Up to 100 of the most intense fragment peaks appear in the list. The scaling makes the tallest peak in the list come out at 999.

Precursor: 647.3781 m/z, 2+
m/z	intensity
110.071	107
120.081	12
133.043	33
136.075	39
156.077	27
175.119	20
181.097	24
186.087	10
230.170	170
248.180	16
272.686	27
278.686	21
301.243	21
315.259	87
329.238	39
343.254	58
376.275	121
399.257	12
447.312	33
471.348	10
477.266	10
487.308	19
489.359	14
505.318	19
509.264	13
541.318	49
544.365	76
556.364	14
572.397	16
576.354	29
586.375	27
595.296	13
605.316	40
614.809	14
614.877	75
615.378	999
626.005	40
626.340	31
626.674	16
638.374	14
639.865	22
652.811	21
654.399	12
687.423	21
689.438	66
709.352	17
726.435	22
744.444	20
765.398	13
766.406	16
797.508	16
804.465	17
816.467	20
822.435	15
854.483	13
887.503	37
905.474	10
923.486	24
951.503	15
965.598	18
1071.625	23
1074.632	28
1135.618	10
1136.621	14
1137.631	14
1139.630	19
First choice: (tmt)-IM(ox)DIAEK(tmt)
Confidence: 99%
Mass error: +0.1 ppm | Share of listed intensity explained: 60% | Cleavages seen: 6 of 6 | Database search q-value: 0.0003 | Source protein: Uncharacterized protein (DQK91_08250, A0A6P1ZKW6) | Residues: 41-47 | Protein's organism: Oceanidesulfovibrio marinus | Precursor neutral mass: 1292.742 Da | Order taken from the database: none
Fragment matches:
m/z 376.28: y1
m/z 505.32: y2
m/z 576.35: y3
m/z 689.44: y4
m/z 804.47: y5
m/z 951.50: y6
m/z 343.25: b1
m/z 605.32: b3
m/z 487.31: y2-H2O
m/z 887.50: y6-CH4SO
m/z 541.32: b3-CH4SO
m/z 654.40: b4-CH4SO
m/z 854.48: b6-CH4SO
m/z 315.26: a1
m/z 615.38: precursor-CH4SO++
m/z 638.37: precursor-H2O++
m/z 230.17: cleaved tag

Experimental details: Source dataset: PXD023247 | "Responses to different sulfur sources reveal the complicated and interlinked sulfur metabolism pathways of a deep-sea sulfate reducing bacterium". Origin (species): Oceanidesulfovibrio marinus. Conditions of this sample: run type: fraction series; strain: CS1; material: cells. Enzyme used for proteolysis: trypsin. Instrument: Q Exactive Plus (fragmentation by HCD).